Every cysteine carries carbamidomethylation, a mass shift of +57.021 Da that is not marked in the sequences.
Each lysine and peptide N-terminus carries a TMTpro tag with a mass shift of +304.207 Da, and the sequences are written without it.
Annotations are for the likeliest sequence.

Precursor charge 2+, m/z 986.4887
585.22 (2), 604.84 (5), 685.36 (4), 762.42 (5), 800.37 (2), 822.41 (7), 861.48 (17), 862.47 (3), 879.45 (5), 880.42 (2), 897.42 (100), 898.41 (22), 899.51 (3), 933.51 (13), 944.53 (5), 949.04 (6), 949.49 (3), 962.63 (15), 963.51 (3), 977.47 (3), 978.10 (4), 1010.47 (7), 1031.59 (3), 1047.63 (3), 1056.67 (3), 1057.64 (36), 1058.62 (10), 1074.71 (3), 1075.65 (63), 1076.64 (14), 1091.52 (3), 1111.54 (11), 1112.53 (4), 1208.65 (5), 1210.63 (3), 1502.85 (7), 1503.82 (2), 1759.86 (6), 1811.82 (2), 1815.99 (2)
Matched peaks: 585.22 is y5+; 800.37 is y7+ +SQ; 897.42 is y8+ +P; 1010.47 is y9+ +I; 1111.54 is y10+ +T; 1210.63 is y11+ +V; 762.42 is b4+; 861.48 is b5+ +V; 962.63 is b6+ +T; 1075.65 is b7+ +I; 1502.85 is b11+; 1759.86 is b13+ +QE; 949.04 is b14++ +H; 879.45 is y8-H2O+; 944.53 is b6-H2O+; 1057.64 is b7-H2O+; 1047.63 is a7+; 977.47 is p-H2O++; 862.47 is b5+ isotope; 898.41 is y8+ isotope; 963.51 is b6+ isotope; 1076.64 is b7+ isotope; 1112.53 is y10+ isotope; 1503.82 is b11+ isotope
Assignment: SQNQVTIPSQDQEHG
How sure: almost certain, 99%
Mods: only the fixed ones
Chemical formula: C75[13C]7H131N23[15N]2O31
Measured neutral mass: 1970.963 Da
Specificity: one end was not made by the enzyme
Order taken from the database: S1-Q4, S9-Q10, Q12-E13

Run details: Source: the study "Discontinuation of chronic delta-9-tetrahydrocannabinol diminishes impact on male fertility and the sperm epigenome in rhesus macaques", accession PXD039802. Source organism: Macaca mulatta. Conditions of this sample: run type: fraction series; material: seminal fluid; mixed conditions: pre-THC, moderate THC, heavy THC and post-discontinuation samples plus pooled reference. Proteolytic enzyme: trypsin. The mass spectrometer used for acquisition was Orbitrap Fusion. Fragment masses are of low resolution, good to about 0.5 m/z.